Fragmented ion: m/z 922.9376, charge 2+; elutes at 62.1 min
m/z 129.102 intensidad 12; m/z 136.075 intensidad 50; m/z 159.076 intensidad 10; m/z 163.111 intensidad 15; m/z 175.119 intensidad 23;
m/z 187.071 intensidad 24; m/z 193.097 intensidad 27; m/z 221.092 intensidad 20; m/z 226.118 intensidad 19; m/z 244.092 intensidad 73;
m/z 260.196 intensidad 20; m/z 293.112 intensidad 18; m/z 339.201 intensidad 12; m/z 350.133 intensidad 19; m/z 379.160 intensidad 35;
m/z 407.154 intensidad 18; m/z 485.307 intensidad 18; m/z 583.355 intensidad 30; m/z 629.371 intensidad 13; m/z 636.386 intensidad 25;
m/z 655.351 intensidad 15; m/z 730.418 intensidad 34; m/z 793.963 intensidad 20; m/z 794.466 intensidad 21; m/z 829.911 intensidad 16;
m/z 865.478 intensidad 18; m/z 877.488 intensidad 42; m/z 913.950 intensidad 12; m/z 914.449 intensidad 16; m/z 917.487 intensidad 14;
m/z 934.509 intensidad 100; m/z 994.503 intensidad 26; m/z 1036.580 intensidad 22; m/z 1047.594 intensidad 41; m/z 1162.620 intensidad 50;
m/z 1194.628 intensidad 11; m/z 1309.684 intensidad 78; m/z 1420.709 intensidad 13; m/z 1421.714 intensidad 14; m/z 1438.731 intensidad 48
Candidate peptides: {"DAGYEFDICLTSVQKR": "secure"}
Elemental formula: C80H125N21O27S
Calculated monoisotopic mass: 1843.8774 Da
Error: -9.1 ppm
Matched intensity: 65%
Cleavages seen: 8 of 15
From protein: Probable phosphoglycerate mutase 4 (PGAM4, Q8N0Y7)
Taxon: Homo sapiens
Annotation:
m/z 129.102 intensidad 12 "unknown"; m/z 136.075 intensidad 50 "immonium Y"; m/z 159.076 intensidad 10 "a(2)"; m/z 163.111 intensidad 15 "unknown"; m/z 175.119 intensidad 23 "y(1)";
m/z 187.071 intensidad 24 "b(2)"; m/z 193.097 intensidad 27 "internal GY-CO"; m/z 221.092 intensidad 20 "internal GY"; m/z 226.118 intensidad 19 "unknown"; m/z 244.092 intensidad 73 "b(3)";
m/z 260.196 intensidad 20 "unknown"; m/z 293.112 intensidad 18 "internal YE"; m/z 339.201 intensidad 12 "unknown"; m/z 350.133 intensidad 19 "internal GYE"; m/z 379.160 intensidad 35 "a(4)";
m/z 407.154 intensidad 18 "b(4)"; m/z 485.307 intensidad 18 "unknown"; m/z 583.355 intensidad 30 "unknown"; m/z 629.371 intensidad 13 "unknown"; m/z 636.386 intensidad 25 "unknown";
m/z 655.351 intensidad 15 "y(11)(2+)"; m/z 730.418 intensidad 34 "unknown"; m/z 793.963 intensidad 20 "unknown"; m/z 794.466 intensidad 21 "unknown"; m/z 829.911 intensidad 16 "y(14)(2+)";
m/z 865.478 intensidad 18 "unknown"; m/z 877.488 intensidad 42 "unknown"; m/z 913.950 intensidad 12 "unknown"; m/z 914.449 intensidad 16 "unknown"; m/z 917.487 intensidad 14 "y(8)-NH3";
m/z 934.509 intensidad 100 "y(8)"; m/z 994.503 intensidad 26 "unknown"; m/z 1036.580 intensidad 22 "unknown"; m/z 1047.594 intensidad 41 "y(9)"; m/z 1162.620 intensidad 50 "y(10)";
m/z 1194.628 intensidad 11 "unknown"; m/z 1309.684 intensidad 78 "y(11)"; m/z 1420.709 intensidad 13 "y(12)-H2O"; m/z 1421.714 intensidad 14 "y(12)-NH3"; m/z 1438.731 intensidad 48 "y(12)"

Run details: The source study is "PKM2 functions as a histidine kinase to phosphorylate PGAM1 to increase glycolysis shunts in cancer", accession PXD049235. The sample was obtained from Homo sapiens. Experimental condition: strain: A549; material: cells; extract: PGAM1 immunoprecipitate, in-gel digest. Protease used: trypsin. Acquired on Q Exactive HF with HCD.